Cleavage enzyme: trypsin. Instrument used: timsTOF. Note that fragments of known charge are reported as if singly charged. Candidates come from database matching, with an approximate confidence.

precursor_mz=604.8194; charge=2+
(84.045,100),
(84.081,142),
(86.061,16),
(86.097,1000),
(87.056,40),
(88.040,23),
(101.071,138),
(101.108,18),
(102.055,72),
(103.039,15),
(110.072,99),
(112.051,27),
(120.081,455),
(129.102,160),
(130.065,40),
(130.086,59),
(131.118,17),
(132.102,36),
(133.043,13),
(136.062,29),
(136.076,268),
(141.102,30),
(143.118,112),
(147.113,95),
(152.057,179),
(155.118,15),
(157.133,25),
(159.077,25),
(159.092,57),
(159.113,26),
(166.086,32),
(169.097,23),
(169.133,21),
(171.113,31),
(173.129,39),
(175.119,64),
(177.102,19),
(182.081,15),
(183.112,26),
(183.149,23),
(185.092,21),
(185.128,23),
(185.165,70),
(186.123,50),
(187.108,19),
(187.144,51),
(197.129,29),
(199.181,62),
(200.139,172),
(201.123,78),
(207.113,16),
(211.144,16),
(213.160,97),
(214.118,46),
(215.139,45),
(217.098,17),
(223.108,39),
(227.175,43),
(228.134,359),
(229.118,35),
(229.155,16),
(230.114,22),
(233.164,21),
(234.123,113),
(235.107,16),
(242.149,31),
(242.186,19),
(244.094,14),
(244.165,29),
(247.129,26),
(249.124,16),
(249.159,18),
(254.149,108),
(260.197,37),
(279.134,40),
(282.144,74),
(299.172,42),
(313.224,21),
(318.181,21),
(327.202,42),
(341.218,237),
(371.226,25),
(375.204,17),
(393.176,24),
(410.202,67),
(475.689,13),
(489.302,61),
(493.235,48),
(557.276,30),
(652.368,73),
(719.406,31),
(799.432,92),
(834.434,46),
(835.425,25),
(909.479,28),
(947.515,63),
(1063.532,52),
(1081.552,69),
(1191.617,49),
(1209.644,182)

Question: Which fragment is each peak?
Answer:
m/z 147.113: y(1) +K
m/z 260.197: y(2) +L
m/z 489.302: y(4) +TQ
m/z 652.368: y(5) +Y
m/z 799.432: y(6) +F
m/z 282.144: b(3) +[-17.0265]-QGI
m/z 410.202: b(4) +Q
m/z 557.276: b(5) +F
m/z 129.102: y(1)-H2O
m/z 130.086: y(1)-NH3
m/z 242.186: y(2)-H2O
m/z 371.226: y(3)-NH3
m/z 909.479: y(7)-H2O
m/z 393.176: b(4)-NH3
m/z 84.045: a(1)
m/z 254.149: a(3)
m/z 299.172: internal-GIQ
m/z 84.081: imm K-NH3
m/z 86.097: imm L/I
m/z 101.071: imm Q
m/z 101.108: imm K
m/z 120.081: imm F
m/z 136.076: imm Y

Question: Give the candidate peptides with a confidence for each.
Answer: [-17.0265]-QGIQFYTQLK (99%)

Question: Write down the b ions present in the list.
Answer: b3, b4 and b5.

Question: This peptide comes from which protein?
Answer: Methylmalonate-semialdehyde/malonate-semialdehyde dehydrogenase [acylating], mitochondrial (Aldh6a1, Q9EQ20), residues 501 to 510.